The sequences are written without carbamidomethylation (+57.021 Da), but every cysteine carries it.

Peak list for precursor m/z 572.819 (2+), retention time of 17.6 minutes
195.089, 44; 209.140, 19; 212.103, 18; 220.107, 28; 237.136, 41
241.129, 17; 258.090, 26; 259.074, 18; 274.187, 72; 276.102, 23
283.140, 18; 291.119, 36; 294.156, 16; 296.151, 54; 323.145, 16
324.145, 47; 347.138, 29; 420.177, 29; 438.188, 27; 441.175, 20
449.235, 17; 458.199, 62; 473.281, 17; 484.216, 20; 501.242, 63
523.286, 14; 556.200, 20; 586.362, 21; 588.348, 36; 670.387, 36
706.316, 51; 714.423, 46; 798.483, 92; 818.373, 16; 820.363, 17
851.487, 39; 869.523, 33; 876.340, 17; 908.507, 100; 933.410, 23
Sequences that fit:
1) VHGHQLGQLR: 99%
Mods: none
Chemical formula: C49H81N19O13
Calculated monoisotopic mass: 1143.6261 Da
Explained intensity: 25%
Bond coverage: 6 of 9
Source protein: Eukaryotic translation initiation factor 3 subunit I (LMXM_36_3880, E9ATH0)
Location: 299-308
Measured neutral mass: 1143.623 Da
Residues the ladder does not order: G7-R10
Fragment assignments:
209.140,a2+
237.136,b2+
294.156,b3+
323.145,GHQ internal
473.281,y4+
523.286,y9++
586.362,y5+
714.423,y6+
851.487,y7+
908.507,y8+

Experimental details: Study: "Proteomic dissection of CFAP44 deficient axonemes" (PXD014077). organism=Leishmania mexicana MHOM/GT/2001/U1103. Recorded for this sample: strain: MHOM/GT/2001/U1103 Cas9 T7; material: flagellar skeletons (axonemes) of promastigotes; genotype: parental (Cas9 T7); extract: detergent- and salt-insoluble flagellar skeleton fraction. Digested with trypsin. Instrument = Q Exactive; fragmentation = HCD.